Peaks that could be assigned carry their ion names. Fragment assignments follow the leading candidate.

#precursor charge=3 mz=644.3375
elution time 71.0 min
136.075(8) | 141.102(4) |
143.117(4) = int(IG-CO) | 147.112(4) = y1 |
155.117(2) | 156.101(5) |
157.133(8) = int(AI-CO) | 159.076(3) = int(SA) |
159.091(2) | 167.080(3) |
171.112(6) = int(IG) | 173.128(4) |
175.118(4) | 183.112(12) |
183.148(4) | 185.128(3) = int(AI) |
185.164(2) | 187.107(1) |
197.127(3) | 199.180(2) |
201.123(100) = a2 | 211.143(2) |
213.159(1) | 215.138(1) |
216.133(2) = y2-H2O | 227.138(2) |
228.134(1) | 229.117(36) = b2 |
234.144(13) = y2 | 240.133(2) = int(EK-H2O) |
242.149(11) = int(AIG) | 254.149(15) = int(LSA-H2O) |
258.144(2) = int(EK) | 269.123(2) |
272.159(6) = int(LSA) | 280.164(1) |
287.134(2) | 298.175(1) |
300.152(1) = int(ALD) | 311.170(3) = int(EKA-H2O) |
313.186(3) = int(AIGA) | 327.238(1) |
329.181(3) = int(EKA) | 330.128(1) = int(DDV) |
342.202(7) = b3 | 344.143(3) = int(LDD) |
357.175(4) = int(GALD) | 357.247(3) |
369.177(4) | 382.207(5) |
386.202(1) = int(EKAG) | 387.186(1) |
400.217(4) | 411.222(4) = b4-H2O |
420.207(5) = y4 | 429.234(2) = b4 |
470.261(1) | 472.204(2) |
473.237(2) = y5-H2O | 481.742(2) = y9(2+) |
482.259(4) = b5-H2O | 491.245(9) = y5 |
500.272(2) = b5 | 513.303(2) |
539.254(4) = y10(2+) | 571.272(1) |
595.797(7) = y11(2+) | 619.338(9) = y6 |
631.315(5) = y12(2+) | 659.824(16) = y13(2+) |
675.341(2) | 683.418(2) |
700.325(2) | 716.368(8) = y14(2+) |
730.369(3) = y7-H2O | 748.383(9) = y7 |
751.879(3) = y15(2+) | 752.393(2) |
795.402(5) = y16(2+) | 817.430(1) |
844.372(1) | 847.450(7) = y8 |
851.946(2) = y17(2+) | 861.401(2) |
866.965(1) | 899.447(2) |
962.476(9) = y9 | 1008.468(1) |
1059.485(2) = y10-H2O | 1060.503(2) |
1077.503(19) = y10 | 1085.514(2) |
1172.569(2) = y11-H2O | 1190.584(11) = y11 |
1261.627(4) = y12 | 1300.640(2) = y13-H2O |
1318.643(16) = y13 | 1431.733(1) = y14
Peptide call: DILSAIGALDDVEKAGESK (confidence 99%)
PTMs: none | Chemical formula: C82H139N21O32 | Monoisotopic mass: 1929.9895 Da | Precursor mass error: +0.6 ppm | Bonds covered: 16 of 18 | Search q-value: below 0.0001

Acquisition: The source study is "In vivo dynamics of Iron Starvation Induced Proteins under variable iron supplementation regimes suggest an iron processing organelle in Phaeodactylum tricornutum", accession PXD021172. The sample under study is from Phaeodactylum tricornutum. The sample: material: cells. For digestion, trypsin was used. The peptides were measured on Q Exactive Plus.